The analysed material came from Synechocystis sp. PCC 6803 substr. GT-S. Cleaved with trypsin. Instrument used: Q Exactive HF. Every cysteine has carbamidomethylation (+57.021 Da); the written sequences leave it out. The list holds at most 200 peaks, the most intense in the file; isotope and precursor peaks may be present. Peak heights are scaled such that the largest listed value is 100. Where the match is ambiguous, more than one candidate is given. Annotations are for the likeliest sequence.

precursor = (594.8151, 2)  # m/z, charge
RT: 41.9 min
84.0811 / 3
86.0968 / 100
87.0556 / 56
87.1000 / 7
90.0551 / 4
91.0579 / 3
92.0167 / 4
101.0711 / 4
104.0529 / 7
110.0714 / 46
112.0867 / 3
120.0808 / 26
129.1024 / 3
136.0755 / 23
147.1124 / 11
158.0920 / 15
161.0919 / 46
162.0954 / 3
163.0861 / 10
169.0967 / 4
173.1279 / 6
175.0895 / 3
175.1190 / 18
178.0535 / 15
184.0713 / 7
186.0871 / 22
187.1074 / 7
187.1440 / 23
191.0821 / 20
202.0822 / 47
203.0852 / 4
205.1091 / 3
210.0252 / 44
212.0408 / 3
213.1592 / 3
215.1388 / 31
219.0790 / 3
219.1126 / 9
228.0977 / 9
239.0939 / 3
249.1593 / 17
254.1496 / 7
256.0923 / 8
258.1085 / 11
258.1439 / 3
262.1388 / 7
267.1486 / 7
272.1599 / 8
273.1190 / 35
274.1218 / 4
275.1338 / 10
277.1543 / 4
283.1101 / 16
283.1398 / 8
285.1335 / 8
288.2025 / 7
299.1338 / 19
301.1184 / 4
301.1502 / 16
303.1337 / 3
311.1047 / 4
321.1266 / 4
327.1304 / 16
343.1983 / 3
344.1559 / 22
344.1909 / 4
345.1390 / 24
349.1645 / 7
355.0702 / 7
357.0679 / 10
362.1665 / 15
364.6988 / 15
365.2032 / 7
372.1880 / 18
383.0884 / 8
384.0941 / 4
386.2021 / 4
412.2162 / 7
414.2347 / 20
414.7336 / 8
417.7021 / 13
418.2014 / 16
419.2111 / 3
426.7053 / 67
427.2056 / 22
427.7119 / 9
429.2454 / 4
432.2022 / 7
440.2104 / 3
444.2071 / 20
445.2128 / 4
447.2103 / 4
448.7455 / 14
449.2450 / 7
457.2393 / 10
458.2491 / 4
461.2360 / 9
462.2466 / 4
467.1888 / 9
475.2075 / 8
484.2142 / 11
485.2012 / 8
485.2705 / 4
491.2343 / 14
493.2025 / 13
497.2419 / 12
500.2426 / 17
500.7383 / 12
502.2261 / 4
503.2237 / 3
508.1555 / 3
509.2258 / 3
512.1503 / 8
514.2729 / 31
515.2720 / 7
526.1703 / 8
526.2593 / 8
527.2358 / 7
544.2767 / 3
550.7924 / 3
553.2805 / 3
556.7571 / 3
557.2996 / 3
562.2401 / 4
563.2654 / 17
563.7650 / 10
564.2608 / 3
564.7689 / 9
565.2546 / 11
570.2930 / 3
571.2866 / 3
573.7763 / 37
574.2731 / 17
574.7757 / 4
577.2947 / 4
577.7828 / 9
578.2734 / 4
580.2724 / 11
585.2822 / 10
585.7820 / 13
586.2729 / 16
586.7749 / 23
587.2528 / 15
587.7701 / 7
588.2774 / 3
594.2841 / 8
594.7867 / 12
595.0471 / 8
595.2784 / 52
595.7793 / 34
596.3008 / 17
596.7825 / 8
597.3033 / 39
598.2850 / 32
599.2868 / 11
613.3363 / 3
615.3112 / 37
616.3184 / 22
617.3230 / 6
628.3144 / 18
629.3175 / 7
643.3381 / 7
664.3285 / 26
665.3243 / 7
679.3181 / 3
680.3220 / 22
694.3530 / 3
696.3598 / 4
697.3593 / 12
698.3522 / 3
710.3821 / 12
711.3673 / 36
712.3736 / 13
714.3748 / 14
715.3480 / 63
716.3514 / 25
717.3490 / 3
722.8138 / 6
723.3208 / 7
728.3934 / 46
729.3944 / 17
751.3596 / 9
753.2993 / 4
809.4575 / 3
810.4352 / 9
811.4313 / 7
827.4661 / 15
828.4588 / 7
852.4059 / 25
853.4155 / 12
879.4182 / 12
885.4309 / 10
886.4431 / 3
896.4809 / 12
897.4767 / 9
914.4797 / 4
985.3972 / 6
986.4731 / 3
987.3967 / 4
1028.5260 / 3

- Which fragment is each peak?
  90.0551 [y1]; 161.0919 [y2]; 275.1338 [y3]; 362.1665 [y4]; 461.2360 [y5]; 215.1388 [b2]; 272.1599 [b3]; 386.2021 [b4]; 457.2393 [b5]; 544.2767 [b6]; 615.3112 [b7]; 728.3934 [b8]; 827.4661 [b9]; 258.1085 [y3-NH3]; 344.1559 [y4-H2O]; 345.1390 [y4-NH3]; 444.2071 [y5-NH3]; 714.3748 [y8-H2O]; 254.1496 [b3-H2O]; 440.2104 [b5-NH3]; 526.2593 [b6-H2O]; 597.3033 [b7-H2O]; 598.2850 [b7-NH3]; 710.3821 [b8-H2O]; 711.3673 [b8-NH3]; 809.4575 [b9-H2O]; 810.4352 [b9-NH3]; 896.4809 [b10-H2O]; 187.1440 [a2]; 429.2454 [a5]; 273.1190 [internal-TGN]; 283.1398 [internal-VSN-H2O]; 301.1502 [internal-VSN]; 343.1983 [internal-ASAI]; 372.1880 [internal-VSNA]; 414.2347 [internal-IVSN]; 86.0968 [immonium L/I]; 87.0556 [immonium N]; 87.1000 [immonium L/I isotope]; 162.0954 [y2 isotope]; 274.1218 [internal-TGN isotope]; 445.2128 [y5-NH3 isotope]; 599.2868 [b7-NH3 isotope]; 616.3184 [b7 isotope]; 617.3230 [b7 2nd isotope]; 712.3736 [b8-NH3 isotope]; 729.3944 [b8 isotope]; 811.4313 [b9-NH3 isotope]; 897.4767 [b10-H2O isotope]

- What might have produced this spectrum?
  ITGNASAIVSNAA
ID confidence: 99%
Close rivals: n/a

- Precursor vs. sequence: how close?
  Computed m/z 594.8146, giving +0.9 ppm error.

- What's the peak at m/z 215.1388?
  The ion observed at m/z 215.1388 is b2. It represents the first 2 residues (IT), charge 1+.